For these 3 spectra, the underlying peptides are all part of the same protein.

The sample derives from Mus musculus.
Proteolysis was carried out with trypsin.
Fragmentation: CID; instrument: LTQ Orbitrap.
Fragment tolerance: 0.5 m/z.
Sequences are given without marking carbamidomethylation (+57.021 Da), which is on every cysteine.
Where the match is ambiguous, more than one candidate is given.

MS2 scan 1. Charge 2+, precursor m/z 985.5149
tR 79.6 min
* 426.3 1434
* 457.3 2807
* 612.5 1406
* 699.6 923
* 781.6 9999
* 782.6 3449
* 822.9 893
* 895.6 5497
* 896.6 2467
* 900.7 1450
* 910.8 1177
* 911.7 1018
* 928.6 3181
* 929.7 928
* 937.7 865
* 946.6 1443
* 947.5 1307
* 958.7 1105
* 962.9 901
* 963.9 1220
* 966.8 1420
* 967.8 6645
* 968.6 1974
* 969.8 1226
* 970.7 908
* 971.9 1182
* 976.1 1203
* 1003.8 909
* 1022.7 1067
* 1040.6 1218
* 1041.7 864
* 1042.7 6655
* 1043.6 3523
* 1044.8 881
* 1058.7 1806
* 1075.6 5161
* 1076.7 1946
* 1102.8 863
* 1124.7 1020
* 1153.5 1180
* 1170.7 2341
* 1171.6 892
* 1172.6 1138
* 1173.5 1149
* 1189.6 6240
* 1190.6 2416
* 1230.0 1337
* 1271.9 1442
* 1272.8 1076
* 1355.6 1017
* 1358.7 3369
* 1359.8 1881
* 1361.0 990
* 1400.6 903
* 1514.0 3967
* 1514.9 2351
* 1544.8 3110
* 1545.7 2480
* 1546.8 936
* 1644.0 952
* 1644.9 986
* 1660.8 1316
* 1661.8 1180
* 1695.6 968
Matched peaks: 426.3 (b4) | 457.3 (y3) | 612.5 (b5) | 699.6 (b6) | 781.6 (y7) | 782.6 (y7 13C) | 895.6 (y8) | 896.6 (y8 13C) | 928.6 (b8) | 929.7 (b8 13C) | 1042.7 (y9) | 1043.6 (y9 13C) | 1075.6 (b9) | 1076.7 (b9 13C) | 1170.7 (y10) | 1172.6 (b10-NH3) | 1189.6 (b10) | 1190.6 (b10 13C) | 1358.7 (y12) | 1359.8 (y12 13C) | 1514.0 (b14) | 1514.9 (b14 13C) | 1544.8 (y13) | 1545.7 (y13 13C) | 1644.0 (y14) | 1644.9 (y14 13C) | 1660.8 (b15) | 1661.8 (b15 13C)
Proposed peptide: NVIVWSTQFNPGGIFYK 99%

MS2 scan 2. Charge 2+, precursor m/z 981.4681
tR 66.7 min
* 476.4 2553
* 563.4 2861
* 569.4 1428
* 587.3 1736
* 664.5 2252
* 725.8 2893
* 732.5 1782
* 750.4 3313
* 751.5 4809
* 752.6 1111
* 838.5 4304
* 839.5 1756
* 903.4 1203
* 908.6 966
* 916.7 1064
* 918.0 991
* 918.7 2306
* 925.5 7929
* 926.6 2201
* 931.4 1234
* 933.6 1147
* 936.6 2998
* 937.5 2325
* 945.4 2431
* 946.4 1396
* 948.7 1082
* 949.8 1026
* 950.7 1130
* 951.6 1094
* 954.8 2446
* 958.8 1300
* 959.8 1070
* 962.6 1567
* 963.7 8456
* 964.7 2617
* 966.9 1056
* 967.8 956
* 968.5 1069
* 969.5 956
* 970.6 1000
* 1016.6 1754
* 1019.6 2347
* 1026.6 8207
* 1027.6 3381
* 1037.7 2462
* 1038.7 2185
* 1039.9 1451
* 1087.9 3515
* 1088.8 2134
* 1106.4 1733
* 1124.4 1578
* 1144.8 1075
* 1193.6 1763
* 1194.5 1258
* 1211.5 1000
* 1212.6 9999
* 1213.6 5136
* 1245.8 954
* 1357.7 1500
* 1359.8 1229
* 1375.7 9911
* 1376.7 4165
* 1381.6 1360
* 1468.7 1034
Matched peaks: 476.4 (y4) | 563.4 (y5) | 569.4 (b5-H2O) | 587.3 (b5) | 664.5 (y6) | 732.5 (b6-H2O) | 750.4 (b6) | 751.5 (y7) | 752.6 (y7 13C) | 838.5 (y8) | 839.5 (y8 13C) | 908.6 (a7 or y9-NH3) | 925.5 (y9) | 926.6 (y9 13C) | 936.6 (b7) | 1019.6 (b8-H2O) | 1026.6 (y10) | 1027.6 (y10 13C) | 1037.7 (b8) | 1193.6 (b10-H2O) | 1194.5 (b10-H2O 13C) | 1211.5 (b10) | 1212.6 (y11) | 1213.6 (y11 13C) | 1357.7 (y12-H2O) | 1375.7 (y12) | 1376.7 (y12 13C) | 1381.6 (b12-H2O) | 1468.7 (b13-H2O)
Proposed peptide: AWDTLYWTSSSTSSITR 99%

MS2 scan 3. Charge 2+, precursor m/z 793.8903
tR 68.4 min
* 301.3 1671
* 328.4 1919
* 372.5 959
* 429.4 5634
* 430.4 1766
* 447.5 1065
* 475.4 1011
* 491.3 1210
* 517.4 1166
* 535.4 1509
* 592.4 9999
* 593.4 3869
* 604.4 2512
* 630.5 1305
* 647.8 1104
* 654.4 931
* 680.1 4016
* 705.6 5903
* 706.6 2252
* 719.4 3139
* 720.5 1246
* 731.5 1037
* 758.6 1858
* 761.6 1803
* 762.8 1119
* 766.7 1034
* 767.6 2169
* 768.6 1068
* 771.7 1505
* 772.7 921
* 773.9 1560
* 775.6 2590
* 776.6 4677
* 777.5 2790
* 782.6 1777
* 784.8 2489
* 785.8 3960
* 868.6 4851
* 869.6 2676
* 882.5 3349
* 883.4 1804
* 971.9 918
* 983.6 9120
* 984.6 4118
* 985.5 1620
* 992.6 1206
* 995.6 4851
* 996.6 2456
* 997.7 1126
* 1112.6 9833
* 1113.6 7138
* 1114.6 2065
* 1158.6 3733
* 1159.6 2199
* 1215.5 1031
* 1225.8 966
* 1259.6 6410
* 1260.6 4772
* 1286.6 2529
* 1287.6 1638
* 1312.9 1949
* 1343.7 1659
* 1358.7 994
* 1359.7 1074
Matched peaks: 301.3 (y3) | 328.4 (b3) | 372.5 (y4) | 429.4 (y5) | 430.4 (y5 13C) | 475.4 (b4) | 592.4 (y6) | 593.4 (y6 13C) | 604.4 (b5) | 630.5 (y11^2) | 680.1 (y12^2) | 705.6 (y7) | 706.6 (y7 13C) | 719.4 (b6) | 720.5 (b6 13C) | 868.6 (y8) | 869.6 (y8 13C) | 882.5 (b7) | 883.4 (b7 13C) | 983.6 (y9) | 984.6 (y9 13C) | 995.6 (b8) | 996.6 (b8 13C) | 1112.6 (y10) | 1113.6 (y10 13C) | 1158.6 (b9) | 1159.6 (b9 13C) | 1259.6 (y11) | 1260.6 (y11 13C) | 1286.6 (b11) | 1287.6 (b11 13C) | 1343.7 (b12) | 1358.7 (y12)
Proposed peptide: IDVFEDYIYGAGPK 99%

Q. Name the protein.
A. Low-density lipoprotein receptor-related protein 1B (Lrp1b, Q9JI18).